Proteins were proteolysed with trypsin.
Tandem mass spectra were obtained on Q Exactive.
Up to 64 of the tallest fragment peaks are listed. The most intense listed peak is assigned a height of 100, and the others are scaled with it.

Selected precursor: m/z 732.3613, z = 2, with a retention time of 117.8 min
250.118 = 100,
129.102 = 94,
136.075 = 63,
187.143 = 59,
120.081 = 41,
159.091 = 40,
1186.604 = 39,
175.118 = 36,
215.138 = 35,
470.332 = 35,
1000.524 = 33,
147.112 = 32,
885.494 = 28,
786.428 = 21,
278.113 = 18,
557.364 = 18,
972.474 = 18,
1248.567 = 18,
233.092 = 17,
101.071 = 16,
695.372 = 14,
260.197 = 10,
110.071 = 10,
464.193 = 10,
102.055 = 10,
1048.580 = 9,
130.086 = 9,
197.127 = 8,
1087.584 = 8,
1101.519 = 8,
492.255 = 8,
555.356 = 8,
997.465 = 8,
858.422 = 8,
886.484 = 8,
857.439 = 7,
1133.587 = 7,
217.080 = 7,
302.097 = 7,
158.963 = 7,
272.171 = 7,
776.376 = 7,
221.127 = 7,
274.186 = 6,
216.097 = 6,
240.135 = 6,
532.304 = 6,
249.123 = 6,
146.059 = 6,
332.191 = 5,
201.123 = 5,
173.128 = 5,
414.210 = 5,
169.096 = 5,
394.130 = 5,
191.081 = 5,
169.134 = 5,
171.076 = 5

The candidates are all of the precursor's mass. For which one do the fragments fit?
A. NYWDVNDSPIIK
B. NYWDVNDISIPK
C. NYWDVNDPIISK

Answer: A
Per candidate, the matched b and y ions number 10 for A, 8 for B and 8 for C.

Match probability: 99%
Peak labels: y_1-H2O (129.102), y_1-NH3 (130.086), immonium Y (136.075), y_1 (147.112), immonium W (159.091), a_2 (250.118), y_2 (260.197), b_2 (278.113), b_3 (464.193), y_4 (470.332), y_9-NH3++ (492.255), y_5 (557.364), y_7 (786.428), y_8 (885.494), y_9 (1000.524), y_10 (1186.604)